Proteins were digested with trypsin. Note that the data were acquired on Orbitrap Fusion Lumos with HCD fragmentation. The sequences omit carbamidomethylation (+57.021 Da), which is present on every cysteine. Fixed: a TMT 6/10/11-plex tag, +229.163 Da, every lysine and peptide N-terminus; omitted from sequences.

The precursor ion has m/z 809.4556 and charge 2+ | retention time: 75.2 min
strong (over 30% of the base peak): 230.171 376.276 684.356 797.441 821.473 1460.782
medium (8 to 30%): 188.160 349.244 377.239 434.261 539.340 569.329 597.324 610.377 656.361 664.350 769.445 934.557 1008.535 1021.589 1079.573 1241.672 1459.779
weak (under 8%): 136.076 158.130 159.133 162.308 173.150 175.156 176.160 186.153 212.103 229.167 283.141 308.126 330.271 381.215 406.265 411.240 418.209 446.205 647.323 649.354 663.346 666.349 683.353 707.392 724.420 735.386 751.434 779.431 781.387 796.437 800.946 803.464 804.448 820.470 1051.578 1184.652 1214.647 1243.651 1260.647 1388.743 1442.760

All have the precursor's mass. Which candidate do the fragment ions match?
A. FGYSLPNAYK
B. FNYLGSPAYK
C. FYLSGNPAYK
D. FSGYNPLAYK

The peptide is FGYSLPNAYK (A).

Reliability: very high, 99%
Ion assignments: 136.08 [immonium Y]; 212.10 [internal PN]; 230.17 [tag ion]; 283.14 [internal PNA]; 308.13 [internal GYS]; 349.24 [a1]; 376.28 [y1]; 377.24 [b1]; 406.27 [a2]; 411.24 [y5^2]; 434.26 [b2]; 446.21 [internal PNAY]; 539.34 [y2]; 569.33 [a3]; 597.32 [b3]; 610.38 [y3]; 656.36 [a4]; 666.35 [b4-18]; 684.36 [b4]; 707.39 [y4-17]; 724.42 [y4]; 769.45 [a5]; 779.43 [b5-18]; 797.44 [b5]; 800.95 [prec-17^2]; 804.45 [y5-17]; 821.47 [y5]; 934.56 [y6]; 1008.54 [b7]; 1021.59 [y7]; 1051.58 [a8]; 1079.57 [b8]; 1184.65 [y8]; 1241.67 [y9]